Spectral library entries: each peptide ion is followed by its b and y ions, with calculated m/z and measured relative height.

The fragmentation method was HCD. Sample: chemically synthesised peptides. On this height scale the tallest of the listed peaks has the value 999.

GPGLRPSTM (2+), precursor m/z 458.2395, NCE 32
150.058 290 y_1
155.081 190 b_2
212.103 110 b_3
251.106 100 y_2
325.187 20 b_4
333.190 10 b_7++
383.714 40 b_8++
429.729 290 y_8++
435.191 90 y_4
481.288 160 b_5
578.341 20 b_6
591.292 190 y_5
665.373 100 b_7
704.376 120 y_6
761.397 999 y_7
766.421 160 b_8
858.450 10 y_8

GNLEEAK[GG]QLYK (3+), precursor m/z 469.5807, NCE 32
147.113 749 y_1
172.072 919 b_2
285.156 140 b_3
310.176 999 y_2
397.232 120 y_5++
414.198 70 b_4
423.260 470 y_3
432.751 180 y_6++
543.241 20 b_5
551.319 629 y_4
561.793 80 y_8++
618.335 80 y_9++
793.457 280 y_5
856.416 20 b_7
864.494 310 y_6
993.536 330 y_7
1122.579 100 y_8

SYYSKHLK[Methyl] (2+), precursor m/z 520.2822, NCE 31
161.128 120 y_1
251.103 370 b_2
274.213 100 y_2
395.235 619 y_6++
411.271 240 y_3
414.166 80 b_3
476.766 230 y_7++
539.366 170 y_4
626.398 589 y_5
789.462 999 y_6
879.436 30 b_7

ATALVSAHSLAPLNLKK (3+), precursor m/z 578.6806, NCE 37
147.113 205 y_1
173.092 855 b_2
244.129 253 b_3
275.208 470 y_2
356.739 169 y_6++
357.213 72 b_4
388.292 169 y_3
502.335 229 y_4
560.846 457 y_10++
615.419 120 y_5
639.880 313 y_12++
689.414 421 y_13++
712.472 999 y_6
745.956 193 y_14++
781.475 289 y_15++
783.509 530 y_7
896.593 397 y_8
951.526 48 b_10
983.625 915 y_9
1120.684 289 y_10
1191.721 60 y_11
1278.753 132 y_12

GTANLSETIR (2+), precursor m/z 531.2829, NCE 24
159.076 130 b_2
175.119 60 y_1
230.114 20 b_3
288.203 30 y_2
344.156 80 b_4
359.708 10 y_6++
389.251 100 y_3
416.730 40 y_7++
452.248 90 y_8++
457.241 140 b_5
502.772 20 y_9++
518.293 220 y_4
544.273 20 b_6
605.325 999 y_5
718.409 290 y_6
832.452 270 y_7
887.447 20 b_9
903.489 160 y_8

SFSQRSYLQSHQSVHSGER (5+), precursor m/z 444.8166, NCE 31
175.119 200 y_1
224.611 10 y_4++
235.108 200 b_2
293.141 210 y_5++
304.162 20 y_2
346.169 100 y_9+++
361.183 230 y_3
375.179 60 y_10+++
386.191 20 y_7++
441.214 200 b_11+++
448.215 999 y_4
450.220 120 y_8++
455.560 30 y_12+++
518.750 260 y_9++
562.266 390 y_10++
585.274 440 y_5
606.299 30 b_5
626.295 100 y_11++
633.645 30 y_16+++
662.656 110 y_17+++
682.837 60 y_12++
684.342 140 y_6
693.331 50 b_6
725.347 30 b_12++
771.374 350 y_7
899.433 260 y_8
1036.492 20 y_9